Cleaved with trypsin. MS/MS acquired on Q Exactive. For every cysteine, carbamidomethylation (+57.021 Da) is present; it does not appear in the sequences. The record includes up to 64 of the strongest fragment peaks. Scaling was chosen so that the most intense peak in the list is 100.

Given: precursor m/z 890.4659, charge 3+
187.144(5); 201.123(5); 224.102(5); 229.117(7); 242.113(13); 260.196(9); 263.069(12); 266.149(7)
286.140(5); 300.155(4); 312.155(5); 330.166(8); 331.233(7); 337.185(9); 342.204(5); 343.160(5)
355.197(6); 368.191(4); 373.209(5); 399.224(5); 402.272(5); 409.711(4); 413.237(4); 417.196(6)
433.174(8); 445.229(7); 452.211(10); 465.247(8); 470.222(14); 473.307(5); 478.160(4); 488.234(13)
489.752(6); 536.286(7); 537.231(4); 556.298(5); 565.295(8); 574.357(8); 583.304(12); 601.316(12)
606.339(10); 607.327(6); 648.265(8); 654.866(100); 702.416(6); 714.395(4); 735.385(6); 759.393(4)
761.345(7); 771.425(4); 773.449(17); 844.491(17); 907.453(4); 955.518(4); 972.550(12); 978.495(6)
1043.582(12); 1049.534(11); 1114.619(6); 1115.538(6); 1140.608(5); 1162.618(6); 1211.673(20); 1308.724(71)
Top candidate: LDLAQAEAIADLIDASSEQAARGALR isolated at M+1
Estimated confidence: speculative
Observed mass: 2668.376 Da (M+1 peak)
Fragment matches:
- 229.117: b2
- 342.204: b3
- 201.123: a2
- 413.237: b4
- 955.518: y19-18^2